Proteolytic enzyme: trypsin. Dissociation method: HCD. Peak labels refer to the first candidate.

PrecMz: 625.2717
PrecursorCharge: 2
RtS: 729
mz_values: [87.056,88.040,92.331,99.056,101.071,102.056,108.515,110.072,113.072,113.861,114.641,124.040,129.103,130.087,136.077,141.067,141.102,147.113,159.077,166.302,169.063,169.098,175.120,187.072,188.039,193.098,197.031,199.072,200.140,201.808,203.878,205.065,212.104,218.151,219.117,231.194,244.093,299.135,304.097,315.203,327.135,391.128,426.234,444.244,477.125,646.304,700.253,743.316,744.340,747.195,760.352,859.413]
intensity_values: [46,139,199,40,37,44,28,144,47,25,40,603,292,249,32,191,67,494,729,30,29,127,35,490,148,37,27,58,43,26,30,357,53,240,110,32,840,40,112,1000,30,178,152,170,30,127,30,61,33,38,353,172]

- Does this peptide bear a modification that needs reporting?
  Yes: oxidation on M4.

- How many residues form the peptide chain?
  12 residues long.

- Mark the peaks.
  147.113 → y1
218.151 → y2
315.203 → y3
444.244 → y4
646.304 → y6
760.352 → y7
859.413 → y8
187.072 → b2
244.093 → b3
391.128 → b4
129.103 → y1-H2O
130.087 → y1-NH3
200.140 → y2-H2O
426.234 → y4-H2O
743.316 → y7-NH3
169.063 → b2-H2O
88.040 → a1
159.077 → a2
141.102 → internal PA-CO
169.098 → internal PA
205.065 → internal GM[Oxidation]
87.056 → N immonium
102.056 → E immonium

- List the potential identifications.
  DAGM[Oxidation]VNSDEPAK [high]

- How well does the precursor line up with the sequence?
  The m/z should be 625.2719 in theory, so the error is -0.3 ppm.

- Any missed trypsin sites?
  Missed cleavages: none.

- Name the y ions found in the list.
  y1, y2, y3, y4, y6, y7 and y8.

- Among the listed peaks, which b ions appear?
  b2, b3 and b4.